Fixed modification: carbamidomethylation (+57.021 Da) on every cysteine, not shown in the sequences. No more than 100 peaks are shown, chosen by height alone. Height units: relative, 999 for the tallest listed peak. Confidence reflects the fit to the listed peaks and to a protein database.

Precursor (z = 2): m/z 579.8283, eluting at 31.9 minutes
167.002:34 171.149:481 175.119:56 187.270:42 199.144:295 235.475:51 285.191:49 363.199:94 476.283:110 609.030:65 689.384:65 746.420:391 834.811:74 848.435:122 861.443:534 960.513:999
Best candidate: VVVDGNVITSR (firm, 99%)
Modified residues: none | Theoretical neutral mass: 1157.6404 Da | Precursor mass error: +1.4 ppm | Explained intensity: 85% | Bond coverage: 6 of 10 | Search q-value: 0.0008
Ions assigned: 171.149 a2, 175.119 y1, 199.144 b2, 363.199 y3, 476.283 y4, 746.420 y7, 861.443 y8, 960.513 y9

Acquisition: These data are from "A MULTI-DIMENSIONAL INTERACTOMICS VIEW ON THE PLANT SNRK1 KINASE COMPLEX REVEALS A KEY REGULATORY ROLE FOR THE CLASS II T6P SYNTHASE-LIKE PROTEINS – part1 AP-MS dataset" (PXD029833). Taxonomy: Arabidopsis thaliana. For digestion, trypsin was used.